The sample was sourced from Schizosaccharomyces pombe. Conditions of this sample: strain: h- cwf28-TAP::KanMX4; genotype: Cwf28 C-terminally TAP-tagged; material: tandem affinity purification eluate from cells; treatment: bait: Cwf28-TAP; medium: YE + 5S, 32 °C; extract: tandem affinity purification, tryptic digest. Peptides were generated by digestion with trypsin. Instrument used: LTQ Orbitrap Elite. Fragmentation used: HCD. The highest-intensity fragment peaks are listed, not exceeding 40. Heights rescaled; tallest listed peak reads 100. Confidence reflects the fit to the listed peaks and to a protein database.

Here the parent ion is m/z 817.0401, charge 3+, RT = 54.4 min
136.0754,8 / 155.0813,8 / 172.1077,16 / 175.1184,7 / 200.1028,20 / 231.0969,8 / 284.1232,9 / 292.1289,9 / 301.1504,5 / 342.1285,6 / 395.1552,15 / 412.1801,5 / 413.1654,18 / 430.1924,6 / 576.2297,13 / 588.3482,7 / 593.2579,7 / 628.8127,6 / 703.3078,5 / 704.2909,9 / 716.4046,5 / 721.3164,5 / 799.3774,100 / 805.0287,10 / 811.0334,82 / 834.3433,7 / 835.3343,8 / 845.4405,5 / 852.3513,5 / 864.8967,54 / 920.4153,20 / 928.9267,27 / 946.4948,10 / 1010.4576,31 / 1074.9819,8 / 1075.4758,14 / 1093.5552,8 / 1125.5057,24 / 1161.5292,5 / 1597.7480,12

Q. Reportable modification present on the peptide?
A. No, there is none to report.

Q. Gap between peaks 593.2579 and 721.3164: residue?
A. Gap of 128.0585 observed, consistent with residue mass 128.0586 for glutamine (Q).

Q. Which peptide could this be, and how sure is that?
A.
* QATEYQMPEDYFTEQGKLDR [0.99]

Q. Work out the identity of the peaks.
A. y1 = 175.1184, y5 = 588.3482, y6 = 716.4046, y7 = 845.4405, y8 = 946.4948, y9 = 1093.5552, y10^2+ = 628.8127, y13 = 1597.7480, y13^2+ = 799.3774, y14^2+ = 864.8967, y15^2+ = 928.9267, y16^2+ = 1010.4576, y17^2+ = 1074.9819, y18^2+ = 1125.5057, b2 = 200.1028, b3 = 301.1504, b4 = 430.1924, b5 = 593.2579, b6 = 721.3164, b7 = 852.3513, y15-NH3^2+ = 920.4153, b3-NH3 = 284.1232, b4-H2O = 412.1801, b4-NH3 = 413.1654, b5-NH3 = 576.2297, b6-H2O = 703.3078, b6-NH3 = 704.2909, b7-H2O = 834.3433, b7-NH3 = 835.3343, a2 = 172.1077, prec-H2O^3+ = 811.0334, internal TE = 231.0969, internal YQ = 292.1289, internal PED = 342.1285, imm Y = 136.0754, y17^2+ isotope = 1075.4758